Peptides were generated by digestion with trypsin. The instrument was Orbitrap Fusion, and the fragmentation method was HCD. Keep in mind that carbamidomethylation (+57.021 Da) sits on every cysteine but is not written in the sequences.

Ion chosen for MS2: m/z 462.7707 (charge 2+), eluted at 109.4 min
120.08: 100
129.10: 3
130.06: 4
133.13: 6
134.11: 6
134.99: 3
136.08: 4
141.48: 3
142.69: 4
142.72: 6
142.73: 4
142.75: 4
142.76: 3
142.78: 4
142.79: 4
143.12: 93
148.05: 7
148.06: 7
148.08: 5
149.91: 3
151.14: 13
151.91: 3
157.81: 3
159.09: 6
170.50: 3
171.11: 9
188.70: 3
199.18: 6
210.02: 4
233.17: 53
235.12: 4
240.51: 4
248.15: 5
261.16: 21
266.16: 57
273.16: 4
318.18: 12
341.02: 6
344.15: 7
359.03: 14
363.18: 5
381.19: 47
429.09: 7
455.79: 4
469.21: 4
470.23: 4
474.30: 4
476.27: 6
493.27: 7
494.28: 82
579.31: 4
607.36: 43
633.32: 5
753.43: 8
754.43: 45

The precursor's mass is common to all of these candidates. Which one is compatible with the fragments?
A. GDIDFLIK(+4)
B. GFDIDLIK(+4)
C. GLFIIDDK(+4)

The peptide is GLFIIDDK(+4) (C). For the b and y ions, the match counts are 1 for A, 1 for B and 8 for C.

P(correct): 99%
Fragment matches: imm F 120.08, a2 143.12, y4 494.28, y2 266.16, int. LF-CO 233.17, y3 381.19, y6 754.43, y5 607.36, int. LF 261.16, y1 151.14, b3 318.18, b2 171.11, int. IDD 344.15, y1-H2O 133.13, y4-H2O 476.27, y1-NH3 134.11, y3-H2O 363.18, y2-H2O 248.15